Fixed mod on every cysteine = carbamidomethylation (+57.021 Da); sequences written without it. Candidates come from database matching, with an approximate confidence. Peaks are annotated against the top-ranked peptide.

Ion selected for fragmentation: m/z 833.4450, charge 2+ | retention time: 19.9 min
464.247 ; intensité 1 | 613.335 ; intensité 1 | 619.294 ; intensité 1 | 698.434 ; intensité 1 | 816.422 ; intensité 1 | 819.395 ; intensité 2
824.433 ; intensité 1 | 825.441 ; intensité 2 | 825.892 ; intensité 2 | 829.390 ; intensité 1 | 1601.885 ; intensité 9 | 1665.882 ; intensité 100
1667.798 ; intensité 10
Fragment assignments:
464.247,b4
824.433,parent-H2O^2+
1665.882,parent
Ranking:
1. KTFSPQEIASM[Oxidation]VLAK [60%]
2. none of these [40%]

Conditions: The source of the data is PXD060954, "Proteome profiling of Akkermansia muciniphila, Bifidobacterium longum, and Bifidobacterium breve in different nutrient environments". Biological source: Akkermansia muciniphila ATCC BAA-835. Sample conditions: strain: ATCC BAA-835; treatment: monoculture; medium: BHI base medium; material: cell pellet; time: 24 h. Digestion of the proteins employed trypsin. Which instrument? timsTOF Pro.